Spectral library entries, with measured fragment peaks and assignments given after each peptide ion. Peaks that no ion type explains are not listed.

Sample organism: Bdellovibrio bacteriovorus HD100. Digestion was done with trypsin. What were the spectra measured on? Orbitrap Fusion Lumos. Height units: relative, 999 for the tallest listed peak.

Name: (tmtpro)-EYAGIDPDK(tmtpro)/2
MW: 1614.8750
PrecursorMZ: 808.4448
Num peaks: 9
305.215 231 whole tag
434.256 234 b1
451.319 999 y1
597.320 208 b2
663.399 930 y3
668.360 119 b3
778.428 104 y4
838.467 141 b5
953.489 781 b6
Reliability: confident

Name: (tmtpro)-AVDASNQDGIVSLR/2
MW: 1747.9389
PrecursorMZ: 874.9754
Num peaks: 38
175.119 102 y1
271.177 12 y2-NH3
288.203 20 y2
305.214 56 whole tag
348.256 60 a1
358.209 42 y3-NH3
375.233 59 y3
376.251 236 b1
445.166 13 internal SNQD
447.325 30 a2
457.276 28 y4-NH3
474.306 41 y4
475.319 126 b2
587.384 13 y5
590.346 321 b3
626.397 13 y6-H2O
644.408 999 y6
661.384 93 b4
741.422 19 y7-H2O
742.409 14 y7-NH3
748.415 65 b5
759.431 41 y7
862.457 44 b6
865.971 89 parent-H2O++
887.489 42 y8
984.506 20 y9-NH3
990.518 32 b7
1001.537 49 y9
1088.569 91 y10
1105.543 183 b8
1141.598 16 y11-H2O
1142.573 13 y11-NH3
1159.605 516 y11
1162.562 85 b9
1257.613 15 y12-NH3
1274.633 143 y12
1373.703 149 y13
1443.742 12 b12-H2O
Reliability: confident

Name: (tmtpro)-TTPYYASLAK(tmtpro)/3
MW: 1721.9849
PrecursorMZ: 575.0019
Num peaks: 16
136.075 546 Imm-Y
201.124 36 internal SL
261.123 33 internal PY
305.214 125 whole tag
406.262 60 b1
451.319 658 y1
489.297 158 b2-H2O
507.309 462 b2
522.356 871 y2
635.443 90 y3
722.474 96 y4
739.428 166 a4
767.424 999 b4
930.488 63 b5
931.490 66 b5 iso1
1070.548 104 b7-H2O
Reliability: confident